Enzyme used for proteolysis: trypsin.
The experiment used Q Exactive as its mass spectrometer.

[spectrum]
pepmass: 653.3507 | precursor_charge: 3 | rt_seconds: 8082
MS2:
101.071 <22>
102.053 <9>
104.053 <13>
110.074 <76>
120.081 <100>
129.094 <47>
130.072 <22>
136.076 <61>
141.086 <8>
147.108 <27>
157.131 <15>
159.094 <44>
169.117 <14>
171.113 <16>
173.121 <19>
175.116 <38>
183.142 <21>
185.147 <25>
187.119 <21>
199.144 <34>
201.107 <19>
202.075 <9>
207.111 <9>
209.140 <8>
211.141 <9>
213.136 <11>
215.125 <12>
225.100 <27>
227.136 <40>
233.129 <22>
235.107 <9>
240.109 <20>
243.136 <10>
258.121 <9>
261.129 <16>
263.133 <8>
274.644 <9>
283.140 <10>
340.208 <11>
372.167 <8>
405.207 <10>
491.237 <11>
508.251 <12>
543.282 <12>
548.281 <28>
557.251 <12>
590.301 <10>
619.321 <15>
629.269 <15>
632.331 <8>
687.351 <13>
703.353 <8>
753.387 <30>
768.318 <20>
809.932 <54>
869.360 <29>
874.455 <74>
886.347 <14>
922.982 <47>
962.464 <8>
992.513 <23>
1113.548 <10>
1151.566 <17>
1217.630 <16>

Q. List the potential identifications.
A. LPELLERDPYLAPFER 99%

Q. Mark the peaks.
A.
imm(F)	120.081
y14 2+	874.455
imm(Y)	136.076
y13 2+	809.932
y15 2+	922.982
y1	175.116
y12 2+	753.387
y4	548.281
y8	992.513
y5	619.321
b2	211.141
y4 2+	274.644
y10 2+	632.331

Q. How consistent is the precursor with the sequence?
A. From the calculated m/z, 653.3509, an error of -0.3 ppm follows.

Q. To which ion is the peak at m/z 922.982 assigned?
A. m/z 922.982 is due to y15 2+, that is, the last 15 residues (PELLERDPYLAPFER), charge 2+.

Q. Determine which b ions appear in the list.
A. b2.